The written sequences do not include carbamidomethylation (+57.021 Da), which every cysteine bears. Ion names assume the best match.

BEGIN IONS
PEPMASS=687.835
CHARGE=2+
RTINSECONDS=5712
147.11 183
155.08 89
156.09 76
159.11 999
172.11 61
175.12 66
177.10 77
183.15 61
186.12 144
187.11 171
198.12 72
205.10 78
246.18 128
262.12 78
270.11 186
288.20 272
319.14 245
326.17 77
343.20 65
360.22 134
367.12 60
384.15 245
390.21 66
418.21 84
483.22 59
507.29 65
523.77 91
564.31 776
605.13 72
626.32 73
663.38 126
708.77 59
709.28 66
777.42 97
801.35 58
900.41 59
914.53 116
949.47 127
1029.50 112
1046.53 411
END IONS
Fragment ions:
ion	m/z
y1+ +R	175.12
y2+ +L	288.20
y5+ +WRM(ox)	777.42
b3+ +GYY	384.15
b4+ +V	483.22
y3-NH3+	418.21
Peptide call: GYYVDWRM(ox)LR
Match confidence: good, 90%
Modified residues: oxidation on M8
Calculated monoisotopic mass: 1373.6550 Da
Intensity explained: 14%
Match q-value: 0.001
Measured neutral mass: 1373.655 Da

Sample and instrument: The sample under study is from Rattus norvegicus. Recorded for this sample: strain: Sprague-Dawley; material: liver; treatment: none (standard diet alone); dose: 0 mg/kg body weight; medium: standard diet; time: 12 weeks. Proteins were digested with trypsin. Note that the data were acquired on Q Exactive with HCD fragmentation.